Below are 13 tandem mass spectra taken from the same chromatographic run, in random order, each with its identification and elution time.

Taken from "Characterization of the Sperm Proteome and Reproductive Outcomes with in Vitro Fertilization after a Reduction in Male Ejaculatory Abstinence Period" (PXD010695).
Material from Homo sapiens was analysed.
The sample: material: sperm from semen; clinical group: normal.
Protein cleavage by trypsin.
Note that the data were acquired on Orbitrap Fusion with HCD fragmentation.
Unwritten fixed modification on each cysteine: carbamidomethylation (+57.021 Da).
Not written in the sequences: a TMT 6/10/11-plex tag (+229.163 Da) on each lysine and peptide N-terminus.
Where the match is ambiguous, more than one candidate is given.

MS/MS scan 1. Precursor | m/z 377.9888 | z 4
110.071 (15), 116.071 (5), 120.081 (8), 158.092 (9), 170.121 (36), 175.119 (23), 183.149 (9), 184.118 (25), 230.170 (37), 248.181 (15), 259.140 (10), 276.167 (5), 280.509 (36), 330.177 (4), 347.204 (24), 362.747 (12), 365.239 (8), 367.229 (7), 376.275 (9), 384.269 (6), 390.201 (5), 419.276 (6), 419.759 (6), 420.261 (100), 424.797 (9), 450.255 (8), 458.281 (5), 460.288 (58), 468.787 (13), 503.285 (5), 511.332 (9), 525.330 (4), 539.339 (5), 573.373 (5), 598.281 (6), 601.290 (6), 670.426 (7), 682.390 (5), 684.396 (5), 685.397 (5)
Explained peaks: [(175.12, "y1"), (276.17, "y2"), (347.20, "y3"), (460.29, "y4"), (573.37, "y5"), (670.43, "y6"), (367.23, "b1"), (184.12, "b1++"), (362.75, "b2++"), (420.26, "b3++"), (280.51, "b3+++"), (468.79, "b4++"), (525.33, "b5++"), (158.09, "y1-NH3"), (259.14, "y2-NH3"), (330.18, "y3-NH3"), (110.07, "H immonium"), (230.17, "whole tag")]
Peptide matches:
1) HKDPILATR (high, 99%)
RT (min): 13.2

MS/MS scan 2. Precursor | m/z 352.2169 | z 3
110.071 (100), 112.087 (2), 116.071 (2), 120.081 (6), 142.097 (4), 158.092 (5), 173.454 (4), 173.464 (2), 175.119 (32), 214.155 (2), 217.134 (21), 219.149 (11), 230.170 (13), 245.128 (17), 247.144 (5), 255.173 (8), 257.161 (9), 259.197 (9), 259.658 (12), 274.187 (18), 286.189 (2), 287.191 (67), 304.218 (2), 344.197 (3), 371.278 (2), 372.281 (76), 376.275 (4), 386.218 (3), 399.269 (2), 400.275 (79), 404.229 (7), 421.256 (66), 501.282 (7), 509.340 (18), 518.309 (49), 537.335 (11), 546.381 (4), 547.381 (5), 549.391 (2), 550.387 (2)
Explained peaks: [(175.12, "y1"), (274.19, "y2"), (421.26, "y3"), (518.31, "y4"), (259.66, "y4++"), (287.19, "b1"), (400.28, "b2"), (537.34, "b3"), (158.09, "y1-NH3"), (257.16, "y2-NH3"), (404.23, "y3-NH3"), (501.28, "y4-NH3"), (259.20, "a1"), (372.28, "a2"), (509.34, "a3"), (217.13, "internal PF-CO"), (219.15, "internal FV-CO"), (245.13, "internal PF"), (247.14, "internal FV"), (344.20, "internal PFV"), (110.07, "H immonium"), (112.09, "R-NH3 immonium"), (120.08, "F immonium"), (230.17, "whole tag")]
Peptide matches:
1) GLHPFVR (high, 99%)
RT (min): 17.6

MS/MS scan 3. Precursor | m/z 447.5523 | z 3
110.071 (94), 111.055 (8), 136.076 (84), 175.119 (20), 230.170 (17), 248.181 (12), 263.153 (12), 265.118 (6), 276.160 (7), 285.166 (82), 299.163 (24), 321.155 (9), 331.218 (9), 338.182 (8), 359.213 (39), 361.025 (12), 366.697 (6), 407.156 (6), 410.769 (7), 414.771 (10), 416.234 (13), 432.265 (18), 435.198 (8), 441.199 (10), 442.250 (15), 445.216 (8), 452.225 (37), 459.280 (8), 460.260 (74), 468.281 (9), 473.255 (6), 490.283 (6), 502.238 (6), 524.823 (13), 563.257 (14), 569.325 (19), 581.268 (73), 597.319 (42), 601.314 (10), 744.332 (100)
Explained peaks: [(175.12, "y1"), (338.18, "y2"), (452.23, "y3"), (581.27, "y4"), (744.33, "y5"), (441.20, "y6++"), (359.21, "b1"), (460.26, "b2"), (597.32, "b3"), (299.16, "b3++"), (445.22, "b5++"), (502.24, "b6++"), (321.16, "y2-NH3"), (435.20, "y3-NH3"), (563.26, "y4-H2O"), (442.25, "b2-H2O"), (331.22, "a1"), (432.27, "a2"), (569.33, "a3"), (407.16, "internal YEN"), (110.07, "H immonium"), (136.08, "Y immonium"), (230.17, "whole tag")]
Peptide matches:
1) ETHYENYR (high, 99%)
RT (min): 11.2

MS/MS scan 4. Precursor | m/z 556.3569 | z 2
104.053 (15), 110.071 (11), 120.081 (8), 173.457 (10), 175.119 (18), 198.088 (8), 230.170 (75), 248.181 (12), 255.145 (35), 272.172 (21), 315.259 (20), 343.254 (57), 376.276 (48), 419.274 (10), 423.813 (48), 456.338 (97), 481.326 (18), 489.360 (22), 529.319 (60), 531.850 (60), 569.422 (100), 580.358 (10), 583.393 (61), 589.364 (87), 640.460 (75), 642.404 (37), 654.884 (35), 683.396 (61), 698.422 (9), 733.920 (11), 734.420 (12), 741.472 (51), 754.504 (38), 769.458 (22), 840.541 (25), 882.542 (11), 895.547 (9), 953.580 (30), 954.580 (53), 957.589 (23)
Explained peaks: [(175.12, "y1"), (272.17, "y2"), (583.39, "y5"), (698.42, "y6"), (769.46, "y7"), (343.25, "b1"), (529.32, "b3"), (642.40, "b4"), (741.47, "b5"), (840.54, "b6"), (255.15, "y2-NH3"), (315.26, "a1"), (230.17, "whole tag")]
Peptide matches:
1) LADIVVPR (high, 99%)
RT (min): 26.1

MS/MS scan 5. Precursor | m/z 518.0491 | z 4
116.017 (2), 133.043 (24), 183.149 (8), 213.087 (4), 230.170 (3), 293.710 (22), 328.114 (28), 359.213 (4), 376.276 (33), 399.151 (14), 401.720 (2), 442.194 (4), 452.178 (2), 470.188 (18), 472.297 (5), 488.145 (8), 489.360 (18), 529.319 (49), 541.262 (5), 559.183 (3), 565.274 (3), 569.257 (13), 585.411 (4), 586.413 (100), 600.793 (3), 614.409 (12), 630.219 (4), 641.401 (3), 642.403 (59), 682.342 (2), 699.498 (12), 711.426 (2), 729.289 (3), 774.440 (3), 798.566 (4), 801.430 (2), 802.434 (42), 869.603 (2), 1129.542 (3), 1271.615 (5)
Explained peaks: [(376.28, "y1"), (489.36, "y2"), (586.41, "y3"), (293.71, "y3++"), (699.50, "y4"), (798.57, "y5"), (869.60, "y6"), (359.21, "b1"), (472.30, "b2"), (529.32, "b3"), (642.40, "b4"), (802.43, "b5"), (1129.54, "b8"), (1271.62, "b10"), (614.41, "a4"), (774.44, "a5"), (213.09, "internal PD"), (328.11, "internal PDD"), (399.15, "internal PDDA"), (470.19, "internal PDDAA"), (488.15, "internal CPDD"), (569.26, "internal PDDAAV"), (133.04, "C(cam) immonium"), (230.17, "whole tag")]
Peptide matches:
1) ELGICPDDAAVIPIK (high, 99%)
RT (min): 30.6

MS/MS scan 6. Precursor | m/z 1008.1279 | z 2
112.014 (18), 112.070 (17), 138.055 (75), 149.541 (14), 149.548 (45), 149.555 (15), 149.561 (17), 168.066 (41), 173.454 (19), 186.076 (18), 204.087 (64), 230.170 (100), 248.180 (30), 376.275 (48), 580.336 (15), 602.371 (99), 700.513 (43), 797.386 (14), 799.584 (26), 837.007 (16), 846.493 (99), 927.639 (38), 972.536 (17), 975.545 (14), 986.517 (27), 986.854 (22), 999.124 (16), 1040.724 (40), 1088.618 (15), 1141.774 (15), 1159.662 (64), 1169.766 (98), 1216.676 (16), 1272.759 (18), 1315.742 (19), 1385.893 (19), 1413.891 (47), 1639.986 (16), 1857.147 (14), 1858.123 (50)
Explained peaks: [(376.28, "y1"), (602.37, "y3"), (846.49, "y5"), (1088.62, "y7"), (1216.68, "y8"), (1315.74, "y9"), (837.01, "y10++"), (700.51, "b2"), (799.58, "b3"), (927.64, "b4"), (1040.72, "b5"), (1169.77, "b6"), (1413.89, "b8"), (1639.99, "b10"), (1141.77, "a6"), (1385.89, "a8"), (999.12, "precursor-H2O++"), (230.17, "whole tag")]
Peptide matches:
1) LKVQLEPFPEK (high, 99%)
RT (min): 27.3

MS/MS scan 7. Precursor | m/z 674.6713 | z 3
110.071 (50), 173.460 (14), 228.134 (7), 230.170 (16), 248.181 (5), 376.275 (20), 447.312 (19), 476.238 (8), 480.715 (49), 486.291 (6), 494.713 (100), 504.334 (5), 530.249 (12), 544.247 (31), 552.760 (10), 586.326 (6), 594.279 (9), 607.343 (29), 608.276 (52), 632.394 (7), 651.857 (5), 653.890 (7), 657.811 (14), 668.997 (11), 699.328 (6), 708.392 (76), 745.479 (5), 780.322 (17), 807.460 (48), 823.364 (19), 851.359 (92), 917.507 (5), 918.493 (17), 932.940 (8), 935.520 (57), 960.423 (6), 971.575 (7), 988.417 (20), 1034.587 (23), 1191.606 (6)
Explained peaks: [(376.28, "y1"), (447.31, "y2"), (607.34, "y3"), (708.39, "y4"), (807.46, "y5"), (935.52, "y6"), (1034.59, "y7"), (586.33, "y8++"), (476.24, "b2"), (780.32, "b5"), (851.36, "b6"), (988.42, "b7"), (494.71, "b7++"), (544.25, "b8++"), (608.28, "b9++"), (657.81, "b10++"), (917.51, "y6-H2O"), (918.49, "y6-NH3"), (699.33, "b11-H2O++"), (823.36, "a6"), (960.42, "a7"), (669.00, "precursor-NH3+++"), (228.13, "internal VQ"), (110.07, "H immonium"), (230.17, "whole tag")]
Peptide matches:
1) MDCSGAHVQVTCAK (high, 99%)
RT (min): 16.7

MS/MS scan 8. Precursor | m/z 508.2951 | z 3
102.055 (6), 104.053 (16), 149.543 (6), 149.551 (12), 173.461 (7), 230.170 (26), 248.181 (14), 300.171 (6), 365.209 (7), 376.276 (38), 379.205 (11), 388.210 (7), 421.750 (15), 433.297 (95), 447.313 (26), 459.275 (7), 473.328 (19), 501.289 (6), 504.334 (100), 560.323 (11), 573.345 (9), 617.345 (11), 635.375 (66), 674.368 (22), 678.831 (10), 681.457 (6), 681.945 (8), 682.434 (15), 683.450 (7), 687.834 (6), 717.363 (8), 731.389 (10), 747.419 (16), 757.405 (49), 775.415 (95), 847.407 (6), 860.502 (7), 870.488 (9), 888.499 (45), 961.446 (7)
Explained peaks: [(376.28, "y1"), (433.30, "y2"), (504.33, "y3"), (635.38, "y4"), (459.28, "b2"), (560.32, "b3"), (617.35, "b4"), (674.37, "b5"), (775.42, "b6"), (888.50, "b7"), (757.41, "b6-H2O"), (870.49, "b7-H2O"), (747.42, "a6"), (860.50, "a7"), (104.05, "M immonium"), (230.17, "whole tag")]
Peptide matches:
1) TQTGGTIMAGK (high, 99%)
RT (min): 18.3

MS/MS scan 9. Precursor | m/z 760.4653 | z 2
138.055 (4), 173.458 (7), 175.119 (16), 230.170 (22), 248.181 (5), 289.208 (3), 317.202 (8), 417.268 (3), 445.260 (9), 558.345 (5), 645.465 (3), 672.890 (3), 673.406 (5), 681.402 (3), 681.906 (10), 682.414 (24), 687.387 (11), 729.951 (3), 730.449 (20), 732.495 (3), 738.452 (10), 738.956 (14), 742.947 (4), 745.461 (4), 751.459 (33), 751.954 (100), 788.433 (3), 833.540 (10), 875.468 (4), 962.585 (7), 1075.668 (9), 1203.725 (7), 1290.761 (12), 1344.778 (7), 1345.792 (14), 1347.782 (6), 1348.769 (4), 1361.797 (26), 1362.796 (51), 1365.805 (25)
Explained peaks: [(175.12, "y1"), (645.47, "y3"), (732.50, "y4"), (833.54, "y5"), (962.59, "y6"), (1075.67, "y7"), (1203.73, "y8"), (317.20, "b1"), (445.26, "b2"), (558.35, "b3"), (687.39, "b4"), (788.43, "b5"), (875.47, "b6"), (673.41, "b8++"), (289.21, "a1"), (751.46, "precursor-H2O++"), (751.95, "precursor-NH3++"), (230.17, "whole tag")]
Peptide matches:
1) SQLETSLKR (high, 99%)
RT (min): 17.2

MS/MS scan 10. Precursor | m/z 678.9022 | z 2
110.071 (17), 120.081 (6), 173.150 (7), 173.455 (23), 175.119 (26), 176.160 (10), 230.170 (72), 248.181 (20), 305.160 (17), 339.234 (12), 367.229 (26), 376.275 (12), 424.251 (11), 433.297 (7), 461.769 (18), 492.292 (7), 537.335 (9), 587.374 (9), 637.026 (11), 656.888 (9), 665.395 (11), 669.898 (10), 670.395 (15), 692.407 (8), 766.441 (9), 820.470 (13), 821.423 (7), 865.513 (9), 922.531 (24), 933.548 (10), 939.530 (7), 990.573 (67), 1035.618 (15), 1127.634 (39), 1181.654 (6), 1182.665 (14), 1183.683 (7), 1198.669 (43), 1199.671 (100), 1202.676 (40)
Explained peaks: [(175.12, "y1"), (492.29, "y4"), (692.41, "y6"), (820.47, "y7"), (933.55, "y8"), (990.57, "y9"), (367.23, "b1"), (424.25, "b2"), (537.34, "b3"), (665.40, "b4"), (766.44, "b5"), (865.51, "b6"), (922.53, "b7"), (461.77, "b7++"), (1035.62, "b8"), (305.16, "y2-NH3"), (339.23, "a1"), (669.90, "precursor-H2O++"), (670.40, "precursor-NH3++"), (110.07, "H immonium"), (120.08, "F immonium"), (230.17, "whole tag")]
Peptide matches:
1) HGLQTVGIFR (high, 99%)
RT (min): 21.4

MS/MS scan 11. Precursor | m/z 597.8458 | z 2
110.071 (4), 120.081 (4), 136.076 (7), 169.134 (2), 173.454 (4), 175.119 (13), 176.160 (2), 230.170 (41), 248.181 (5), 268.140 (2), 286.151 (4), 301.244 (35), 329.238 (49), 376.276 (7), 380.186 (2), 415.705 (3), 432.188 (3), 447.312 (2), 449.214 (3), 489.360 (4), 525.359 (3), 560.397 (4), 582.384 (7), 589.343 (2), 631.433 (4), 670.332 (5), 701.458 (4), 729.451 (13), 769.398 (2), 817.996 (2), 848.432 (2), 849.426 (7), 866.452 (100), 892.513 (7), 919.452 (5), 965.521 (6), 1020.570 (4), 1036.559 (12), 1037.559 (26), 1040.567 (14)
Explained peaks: [(175.12, "y1"), (670.33, "y5"), (769.40, "y6"), (866.45, "y7"), (329.24, "b1"), (525.36, "b3"), (582.38, "b4"), (729.45, "b5"), (892.51, "b6"), (1020.57, "b7"), (286.15, "y2-NH3"), (449.21, "y3-NH3"), (849.43, "y7-NH3"), (301.24, "a1"), (701.46, "a5"), (120.08, "F immonium"), (136.08, "Y immonium"), (230.17, "whole tag")]
Peptide matches:
1) VPVGFYQR (high, 99%)
RT (min): 23.1

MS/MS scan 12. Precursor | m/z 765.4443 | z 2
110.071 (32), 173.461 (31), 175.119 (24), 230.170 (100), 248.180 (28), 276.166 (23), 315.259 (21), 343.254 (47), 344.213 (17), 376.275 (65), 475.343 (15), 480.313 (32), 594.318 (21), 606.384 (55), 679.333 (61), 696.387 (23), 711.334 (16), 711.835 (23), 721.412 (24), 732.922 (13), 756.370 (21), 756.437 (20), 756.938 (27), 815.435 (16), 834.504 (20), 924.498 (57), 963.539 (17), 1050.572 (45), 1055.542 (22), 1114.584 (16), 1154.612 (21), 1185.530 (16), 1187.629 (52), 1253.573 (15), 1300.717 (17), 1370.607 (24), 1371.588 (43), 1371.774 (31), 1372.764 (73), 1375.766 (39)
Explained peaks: [(376.28, "y1"), (475.34, "y2"), (606.38, "y3"), (721.41, "y4"), (834.50, "y5"), (963.54, "y6"), (1050.57, "y7"), (1187.63, "y8"), (594.32, "y8++"), (343.25, "b1"), (480.31, "b2"), (696.39, "b4"), (924.50, "b6"), (1055.54, "b7"), (1154.61, "b8"), (315.26, "a1"), (756.44, "precursor-H2O++"), (110.07, "H immonium"), (230.17, "whole tag"), (756.94, "precursor-H2O++ isotope")]
Peptide matches:
1) LHSELDMVK (high, 99%)
RT (min): 21.6

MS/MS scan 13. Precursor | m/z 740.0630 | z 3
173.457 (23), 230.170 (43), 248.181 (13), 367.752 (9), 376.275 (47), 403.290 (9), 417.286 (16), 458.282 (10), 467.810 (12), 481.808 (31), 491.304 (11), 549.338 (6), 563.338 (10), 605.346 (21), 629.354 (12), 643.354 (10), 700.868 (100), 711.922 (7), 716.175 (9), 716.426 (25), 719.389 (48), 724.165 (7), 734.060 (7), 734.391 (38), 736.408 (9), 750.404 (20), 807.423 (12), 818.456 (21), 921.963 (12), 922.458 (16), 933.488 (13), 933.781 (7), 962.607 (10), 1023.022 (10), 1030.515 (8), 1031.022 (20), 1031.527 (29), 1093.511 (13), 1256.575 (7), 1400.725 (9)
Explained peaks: [(376.28, "y1"), (491.30, "y2"), (605.35, "y3"), (719.39, "y4"), (818.46, "y5"), (933.49, "y6"), (1093.51, "y7"), (1256.58, "y8"), (367.75, "b2++"), (417.29, "b3++"), (962.61, "b4"), (481.81, "b4++"), (563.34, "b5++"), (643.35, "b6++"), (1400.73, "b7"), (700.87, "b7++"), (750.40, "b8++"), (807.42, "b9++"), (921.96, "b11++"), (734.06, "precursor-H2O+++"), (734.39, "precursor-NH3+++"), (230.17, "whole tag"), (922.46, "b11++ isotope")]
Peptide matches:
1) KFVEYCDVNNDK (high, 99%)
RT (min): 21.0